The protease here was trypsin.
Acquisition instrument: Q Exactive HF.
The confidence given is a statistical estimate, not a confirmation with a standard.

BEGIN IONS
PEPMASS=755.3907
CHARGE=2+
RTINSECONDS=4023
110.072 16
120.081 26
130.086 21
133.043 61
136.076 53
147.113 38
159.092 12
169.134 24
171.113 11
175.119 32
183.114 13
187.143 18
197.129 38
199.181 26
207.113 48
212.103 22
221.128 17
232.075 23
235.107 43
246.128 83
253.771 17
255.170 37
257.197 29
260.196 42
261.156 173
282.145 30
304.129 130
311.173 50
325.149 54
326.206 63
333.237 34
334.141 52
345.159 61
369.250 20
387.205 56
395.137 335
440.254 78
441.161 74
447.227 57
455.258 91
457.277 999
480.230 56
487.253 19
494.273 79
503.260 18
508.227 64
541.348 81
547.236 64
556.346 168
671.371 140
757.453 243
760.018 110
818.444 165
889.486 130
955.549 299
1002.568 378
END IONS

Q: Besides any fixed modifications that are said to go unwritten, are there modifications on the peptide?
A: Yes, namely carbamidomethylation on C3.

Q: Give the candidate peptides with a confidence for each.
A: YAC(cam)ILAFDVPVNK (prob. 99%)

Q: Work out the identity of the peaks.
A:
mz,ion
147.113,y(1)
261.156,y(2)
457.277,y(4)
556.346,y(5)
671.371,y(6)
818.444,y(7)
889.486,y(8)
1002.568,y(9)
235.107,b(2)
395.137,b(3)
508.227,b(4)
130.086,y(1)-NH3
440.254,y(4)-NH3
207.113,a(2)
480.230,a(4)
169.134,VP-CO internal
197.129,VP internal
232.075,AC(cam) internal
311.173,PVN internal
334.141,AFD internal
345.159,AC(cam)I internal
387.205,C(cam)IL internal
447.227,LAFD internal
120.081,imm F
133.043,imm C(cam)
136.076,imm Y

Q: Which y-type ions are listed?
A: y1, y2, y4, y5, y6, y7, y8 and y9.

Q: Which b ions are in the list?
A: b2, b3 and b4.

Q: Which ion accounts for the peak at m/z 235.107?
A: m/z: 235.107 | Ion: b(2) | Description: the first 2 residues (YA), charge 1+

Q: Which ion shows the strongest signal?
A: The signal at m/z 457.277 corresponds to y(4), namely the last 4 residues (PVNK), charge 1+.